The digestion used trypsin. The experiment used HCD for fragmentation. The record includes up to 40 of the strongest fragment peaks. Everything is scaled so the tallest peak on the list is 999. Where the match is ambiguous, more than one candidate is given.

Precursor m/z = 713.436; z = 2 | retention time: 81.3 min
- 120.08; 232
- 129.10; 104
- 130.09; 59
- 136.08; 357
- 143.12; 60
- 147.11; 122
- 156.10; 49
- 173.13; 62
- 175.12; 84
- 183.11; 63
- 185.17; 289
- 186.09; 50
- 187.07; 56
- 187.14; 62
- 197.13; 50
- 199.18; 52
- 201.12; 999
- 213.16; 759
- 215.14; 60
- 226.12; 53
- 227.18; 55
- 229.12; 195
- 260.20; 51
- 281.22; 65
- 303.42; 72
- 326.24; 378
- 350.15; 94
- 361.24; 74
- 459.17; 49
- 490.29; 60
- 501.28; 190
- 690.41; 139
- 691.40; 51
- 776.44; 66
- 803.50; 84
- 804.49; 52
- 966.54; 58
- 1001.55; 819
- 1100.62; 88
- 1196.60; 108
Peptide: VLIVPQNFVVAAR
Certainty: 90%
Mods: none
Intensity explained: 49%
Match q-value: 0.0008
Measured neutral mass: 1424.857 Da
Assigned peaks:
120.08: F immonium
175.12: y(1)
185.17: a(2)
197.13: internal VP
199.18: internal LI-CO
213.16: b(2)
226.12: internal PQ
227.18: internal LI
326.24: b(3)
501.28: y(9)²⁺
776.44: y(7)
1001.55: y(9)
1100.62: y(10)